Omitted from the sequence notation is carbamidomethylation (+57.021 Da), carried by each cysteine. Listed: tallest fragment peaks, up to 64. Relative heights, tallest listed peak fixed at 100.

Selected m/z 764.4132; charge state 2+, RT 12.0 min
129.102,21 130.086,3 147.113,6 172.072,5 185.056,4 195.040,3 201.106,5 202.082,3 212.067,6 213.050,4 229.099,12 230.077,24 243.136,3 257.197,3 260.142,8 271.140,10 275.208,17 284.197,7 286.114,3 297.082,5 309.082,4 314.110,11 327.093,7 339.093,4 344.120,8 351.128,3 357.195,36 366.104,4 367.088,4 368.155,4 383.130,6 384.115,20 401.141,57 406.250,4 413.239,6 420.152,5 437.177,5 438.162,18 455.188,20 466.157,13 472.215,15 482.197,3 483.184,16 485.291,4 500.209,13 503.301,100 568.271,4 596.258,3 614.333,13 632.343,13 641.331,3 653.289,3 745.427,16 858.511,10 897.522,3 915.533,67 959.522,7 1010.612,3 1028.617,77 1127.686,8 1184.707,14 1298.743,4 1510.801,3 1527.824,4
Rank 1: DNNGVIGLLEPMKK
P(correct): 0.99
Calculated monoisotopic mass: 1526.8127 Da
Mass error: -0.5 ppm
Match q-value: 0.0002
Observed mass: 1526.812 Da
Order taken from the database: D1-N2
Peak identities: 147.113 = y1, 275.208 = y2, 406.250 = y3, 503.301 = y4, 632.343 = y5, 745.427 = y6, 858.511 = y7, 915.533 = y8, 1028.617 = y9, 1127.686 = y10, 1184.707 = y11, 1298.743 = y12, 230.077 = b2, 344.120 = b3, 401.141 = b4, 500.209 = b5, 129.102 = y1-H2O, 130.086 = y1-NH3, 257.197 = y2-H2O, 485.291 = y4-H2O, 614.333 = y5-H2O, 897.522 = y8-H2O, 1010.612 = y9-H2O, 212.067 = b2-H2O, 213.050 = b2-NH3, 327.093 = b3-NH3, 383.130 = b4-H2O, 384.115 = b4-NH3, 482.197 = b5-H2O, 483.184 = b5-NH3, 653.289 = b7-NH3, 202.082 = a2, 472.215 = a5, 1527.824 = precursor, 172.072 = internal NG, 201.106 = internal PM-CO, 229.099 = internal PM, 243.136 = internal LE, 260.142 = internal MK, 271.140 = internal NGV, 284.197 = internal IGL, 286.114 = internal NNG, 357.195 = internal PMK, 413.239 = internal GLLE

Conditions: Digestion was done with trypsin. The mass spectrometer used for acquisition was Orbitrap Fusion Lumos.